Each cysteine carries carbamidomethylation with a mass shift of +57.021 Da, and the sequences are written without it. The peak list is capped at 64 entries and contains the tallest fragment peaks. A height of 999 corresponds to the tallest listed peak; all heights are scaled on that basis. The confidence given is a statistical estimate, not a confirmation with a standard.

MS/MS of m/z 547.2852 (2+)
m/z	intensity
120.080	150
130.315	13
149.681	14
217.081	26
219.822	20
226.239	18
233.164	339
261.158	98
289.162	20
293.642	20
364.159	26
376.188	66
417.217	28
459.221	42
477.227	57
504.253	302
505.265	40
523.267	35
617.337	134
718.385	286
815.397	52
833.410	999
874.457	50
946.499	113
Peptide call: FLDTISQGGR
Match probability: 99%
Lower-ranked matches: -
Chemical formula: C47H76N14O16
Monoisotopic mass: 1092.5564 Da
Cleavages seen: 7 of 9
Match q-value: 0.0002
From protein: Ubiquitin-like modifier-activating enzyme 5 (Uba5, Q9VYY3)
Residues: 160-169
Protein's organism: Drosophila melanogaster
Observed mass: 1092.556 Da
Residues whose order the peaks leave open: G8-R10
What each peak is: 289.162 y3; 417.217 y4; 504.253 y5; 617.337 y6; 718.385 y7; 833.410 y8; 946.499 y9; 261.158 b2; 376.188 b3; 815.397 y8-H2O; 459.221 b4-H2O; 233.164 a2; 217.081 int DT; 120.080 imm(F)

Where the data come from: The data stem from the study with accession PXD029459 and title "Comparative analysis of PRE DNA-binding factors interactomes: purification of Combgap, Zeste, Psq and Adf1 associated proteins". Sample organism: Drosophila melanogaster. Protein cleavage by trypsin. Instrument = Orbitrap Fusion Lumos.